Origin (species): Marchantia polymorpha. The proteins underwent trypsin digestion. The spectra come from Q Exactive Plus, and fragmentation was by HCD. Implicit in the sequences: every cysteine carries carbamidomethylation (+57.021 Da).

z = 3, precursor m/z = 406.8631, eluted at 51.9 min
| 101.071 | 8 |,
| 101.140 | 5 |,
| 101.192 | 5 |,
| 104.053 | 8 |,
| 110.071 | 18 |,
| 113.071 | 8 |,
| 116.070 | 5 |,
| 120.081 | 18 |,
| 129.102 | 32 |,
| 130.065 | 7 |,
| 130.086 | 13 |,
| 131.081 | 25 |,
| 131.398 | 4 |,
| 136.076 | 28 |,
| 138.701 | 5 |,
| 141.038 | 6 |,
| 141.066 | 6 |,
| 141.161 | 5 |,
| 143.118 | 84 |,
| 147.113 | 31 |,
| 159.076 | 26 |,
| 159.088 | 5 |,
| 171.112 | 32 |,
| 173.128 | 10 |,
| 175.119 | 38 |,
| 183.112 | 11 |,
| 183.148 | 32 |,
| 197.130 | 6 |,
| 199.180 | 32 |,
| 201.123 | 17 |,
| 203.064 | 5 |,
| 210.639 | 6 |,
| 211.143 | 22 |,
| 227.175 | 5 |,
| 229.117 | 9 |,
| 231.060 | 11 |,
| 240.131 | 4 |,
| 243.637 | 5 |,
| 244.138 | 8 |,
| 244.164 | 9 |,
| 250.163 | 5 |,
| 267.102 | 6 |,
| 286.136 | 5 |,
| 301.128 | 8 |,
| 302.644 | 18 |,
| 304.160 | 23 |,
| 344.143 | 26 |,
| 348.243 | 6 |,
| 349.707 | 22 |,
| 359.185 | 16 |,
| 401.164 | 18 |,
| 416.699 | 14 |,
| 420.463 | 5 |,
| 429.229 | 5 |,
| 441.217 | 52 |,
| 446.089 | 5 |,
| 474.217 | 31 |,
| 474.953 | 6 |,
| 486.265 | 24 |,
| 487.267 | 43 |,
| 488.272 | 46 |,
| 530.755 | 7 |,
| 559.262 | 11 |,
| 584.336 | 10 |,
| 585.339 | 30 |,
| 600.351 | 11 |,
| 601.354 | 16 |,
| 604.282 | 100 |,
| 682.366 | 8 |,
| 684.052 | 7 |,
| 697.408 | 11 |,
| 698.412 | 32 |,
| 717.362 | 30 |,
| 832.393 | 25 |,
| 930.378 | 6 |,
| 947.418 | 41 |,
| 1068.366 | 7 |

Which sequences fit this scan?
TGLDDIYHER
Match confidence: confident, 99%
Runners-up: none found

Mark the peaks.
{"604.28": "y4+", "441.22": "y3+", "947.42": "y7+", "175.12": "y1+", "474.22": "y7++", "717.36": "y5+", "136.08": "immonium Y", "159.08": "b2+", "344.14": "LDD internal", "131.08": "a2+", "832.39": "y6+", "304.16": "y2+", "401.16": "GLDD internal", "302.64": "y4++", "110.07": "immonium H", "359.19": "y5++", "416.70": "y6++", "559.26": "y9++", "244.16": "a3+", "530.76": "y8++", "141.07": "b2-H2O+", "286.14": "GLD internal"}